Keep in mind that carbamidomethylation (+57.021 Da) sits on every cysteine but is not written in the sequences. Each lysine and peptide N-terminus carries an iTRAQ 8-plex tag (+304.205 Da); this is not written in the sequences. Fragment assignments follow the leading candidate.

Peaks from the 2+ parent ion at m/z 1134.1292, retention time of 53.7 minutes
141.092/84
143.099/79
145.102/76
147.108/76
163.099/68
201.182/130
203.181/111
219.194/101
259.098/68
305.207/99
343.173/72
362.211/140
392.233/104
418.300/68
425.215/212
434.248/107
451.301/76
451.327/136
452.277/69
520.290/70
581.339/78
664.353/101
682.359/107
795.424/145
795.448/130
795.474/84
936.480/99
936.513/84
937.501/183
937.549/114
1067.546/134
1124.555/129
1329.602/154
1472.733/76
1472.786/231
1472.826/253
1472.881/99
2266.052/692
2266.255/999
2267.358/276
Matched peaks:
mz,ion
1472.826,y13
434.248,b1 +E
682.359,b3 +FT
795.448,b4 +I
664.353,b3-H2O
Top hit: EFTIPIYTVGPVLPNFR
Confidence: 0.60

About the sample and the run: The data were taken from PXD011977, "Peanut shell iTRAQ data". Species of origin: Arachis hypogaea. Sample conditions: run type: fraction series; material: shell; extract: high-pH reversed-phase peptide fraction; itraq channels: mixed treatment conditions. The digest was prepared with trypsin. Instrument: TripleTOF 5600.